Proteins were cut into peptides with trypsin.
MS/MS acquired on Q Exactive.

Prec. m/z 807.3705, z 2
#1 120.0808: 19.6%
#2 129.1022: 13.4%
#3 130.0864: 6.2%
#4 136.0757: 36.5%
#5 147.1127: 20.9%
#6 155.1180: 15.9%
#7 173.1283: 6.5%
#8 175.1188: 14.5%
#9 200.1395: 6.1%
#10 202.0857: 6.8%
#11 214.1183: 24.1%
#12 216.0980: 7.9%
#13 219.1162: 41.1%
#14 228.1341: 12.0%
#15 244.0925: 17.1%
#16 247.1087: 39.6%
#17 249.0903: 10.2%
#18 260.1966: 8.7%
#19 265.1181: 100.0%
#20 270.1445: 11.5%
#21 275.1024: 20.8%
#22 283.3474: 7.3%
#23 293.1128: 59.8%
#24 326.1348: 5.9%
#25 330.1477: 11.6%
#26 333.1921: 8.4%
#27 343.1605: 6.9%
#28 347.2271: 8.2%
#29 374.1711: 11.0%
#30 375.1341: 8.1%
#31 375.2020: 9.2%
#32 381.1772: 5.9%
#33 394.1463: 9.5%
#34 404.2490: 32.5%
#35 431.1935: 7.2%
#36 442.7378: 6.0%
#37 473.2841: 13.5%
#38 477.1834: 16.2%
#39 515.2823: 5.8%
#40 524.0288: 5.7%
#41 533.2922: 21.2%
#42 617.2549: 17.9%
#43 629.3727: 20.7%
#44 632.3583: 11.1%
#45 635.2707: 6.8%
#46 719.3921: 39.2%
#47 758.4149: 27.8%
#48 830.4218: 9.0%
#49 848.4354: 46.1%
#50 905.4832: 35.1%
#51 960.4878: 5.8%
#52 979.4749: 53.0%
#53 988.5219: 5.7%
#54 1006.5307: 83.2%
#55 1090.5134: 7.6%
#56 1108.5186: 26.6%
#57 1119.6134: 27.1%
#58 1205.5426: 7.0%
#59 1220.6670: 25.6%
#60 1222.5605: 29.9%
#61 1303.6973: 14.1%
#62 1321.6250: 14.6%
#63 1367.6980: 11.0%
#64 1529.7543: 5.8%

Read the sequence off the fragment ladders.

Precursor at m/z 807.3705 and 2+, hence neutral mass 1612.726 Da.

For the y series, read from the C-terminus and start from water plus a proton (19.018):
y1 147.1127: +128.0949 = K
y2 260.1966: +113.0839 = L/I
y3 347.2271: +87.0305 = S
y4 404.2490: +57.0219 = G
y5 533.2922: +129.0432 = E
y6 632.3583: +99.0661 = V
y7 719.3921: +87.0338 = S
y8 848.4354: +129.0433 = E
y9 979.4749: +131.0395 = M
y10 1108.5186: +129.0437 = E
y11 1222.5605: +114.0419 = N
y12 1321.6250: +99.0645 = V
The last y ion falls 292.11 short of MH+, which corresponds to possibly E + Y (order not shown)

b ladder from the N-terminus, baseline proton = 1.007:
b2 293.1128: +292.1055 = possibly E + Y (order not shown)
b? 635.2707: +342.1579 = residues left unassigned

Putting the steps together: <292.1055>VNEMESVEGSLK. This is not a full sequence. Leu and Ile weigh the same, so both are written L.

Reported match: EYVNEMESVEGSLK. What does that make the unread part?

292.1055 Da is EY, whose residues add up to 292.106.
Whole peptide: calculated 1612.729 Da, measured 1612.726.

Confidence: high, 99%
Fragment matches:
y1-H2O 129.1022
y1-NH3 130.0864
Imm-Y 136.0757
y1 147.1127
internal VN 214.1183
internal NE-CO 216.0980
internal NE 244.0925
y2 260.1966
a2 265.1181
b2-H2O 275.1024
b2 293.1128
internal VNE 343.1605
y3 347.2271
b3-H2O 374.1711
internal NEM 375.1341
y4 404.2490
y5-H2O 515.2823
y5 533.2922
b5-H2O 617.2549
y6 632.3583
b5 635.2707
y7 719.3921
y8-H2O 830.4218
y8 848.4354
y9 979.4749
y10-H2O 1090.5134
y10 1108.5186
y11-NH3 1205.5426
y11 1222.5605
y12 1321.6250
Likely interfering peptide: M[+15.9949]VM[+15.9949]TLTFEGVQAVR (2+, m/z 807.40): y1 175.1188, b2 247.1087, b3 394.1463, y4 473.2841, y6 629.3727, y7 758.4149, y8 905.4832, y9 1006.5307, y10 1119.6134, y11 1220.6670, y12 1367.6980